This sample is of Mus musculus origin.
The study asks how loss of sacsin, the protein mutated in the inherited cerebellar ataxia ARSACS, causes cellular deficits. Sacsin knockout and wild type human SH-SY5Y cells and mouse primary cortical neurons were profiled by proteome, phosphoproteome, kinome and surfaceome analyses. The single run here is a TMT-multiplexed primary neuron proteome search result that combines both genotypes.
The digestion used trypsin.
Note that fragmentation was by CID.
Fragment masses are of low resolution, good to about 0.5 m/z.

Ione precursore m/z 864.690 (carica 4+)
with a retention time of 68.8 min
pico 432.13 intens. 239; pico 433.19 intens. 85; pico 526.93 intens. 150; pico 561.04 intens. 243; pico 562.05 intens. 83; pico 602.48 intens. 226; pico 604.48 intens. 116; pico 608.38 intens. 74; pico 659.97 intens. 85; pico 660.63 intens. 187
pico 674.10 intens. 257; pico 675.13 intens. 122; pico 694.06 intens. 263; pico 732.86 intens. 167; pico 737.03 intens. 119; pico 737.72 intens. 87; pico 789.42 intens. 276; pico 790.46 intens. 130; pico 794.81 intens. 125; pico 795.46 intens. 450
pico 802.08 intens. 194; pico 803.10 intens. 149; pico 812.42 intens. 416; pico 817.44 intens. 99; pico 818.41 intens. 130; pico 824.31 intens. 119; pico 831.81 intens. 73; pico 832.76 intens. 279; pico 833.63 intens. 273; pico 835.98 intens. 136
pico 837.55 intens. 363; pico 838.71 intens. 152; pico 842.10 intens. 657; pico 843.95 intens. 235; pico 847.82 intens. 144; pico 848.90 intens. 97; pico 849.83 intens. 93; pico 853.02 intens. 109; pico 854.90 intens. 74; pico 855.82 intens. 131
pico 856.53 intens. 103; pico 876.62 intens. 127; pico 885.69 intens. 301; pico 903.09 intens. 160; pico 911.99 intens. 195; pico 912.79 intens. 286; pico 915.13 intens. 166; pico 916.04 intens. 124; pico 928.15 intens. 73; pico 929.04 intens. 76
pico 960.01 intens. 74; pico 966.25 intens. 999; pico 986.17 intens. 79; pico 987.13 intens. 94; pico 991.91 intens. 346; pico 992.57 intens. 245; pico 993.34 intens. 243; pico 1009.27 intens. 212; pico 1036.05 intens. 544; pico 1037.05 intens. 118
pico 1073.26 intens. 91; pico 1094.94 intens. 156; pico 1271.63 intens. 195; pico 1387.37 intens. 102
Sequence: [+229.1629]-K[+229.1629]YEQTVQELSSAC[+57.0215]SPDTSALQLEQER 99%
Mods: a TMT 6/10/11-plex tag on the N-terminus, a TMT 6/10/11-plex tag on K1 and carbamidomethylation on C13
Molecular formula: C140[13C]8H241N37[15N]2O53S
Monoisotopic mass: 3454.7292 Da
Protein: Thyroid hormone receptor interactor 11 (Trip11, B2RY51)
Residues: 735-760
Observed mass: 3454.731 Da
Residues the ladder does not order: K1-V6, Q7-E8, S14-T17, Q24-R26
Fragment ions: 991.91: b_13++ | 832.76: b_10++ | 789.42: b_9++ | 674.10: y_5 | 561.04: y_4 | 432.13: y_3 | 911.99: b_12++ | 802.08: y_6 | 732.86: b_8++ | 915.13: y_7 | 876.62: b_11++ | 916.04: y_7 isotope | 675.13: y_5 isotope | 737.03: y_13++ | 604.48: b_6++ | 853.02: y_15++ | 817.44: y_14++ | 1073.26: y_9 | 433.19: y_3 isotope | 562.05: y_4 isotope | 986.17: y_8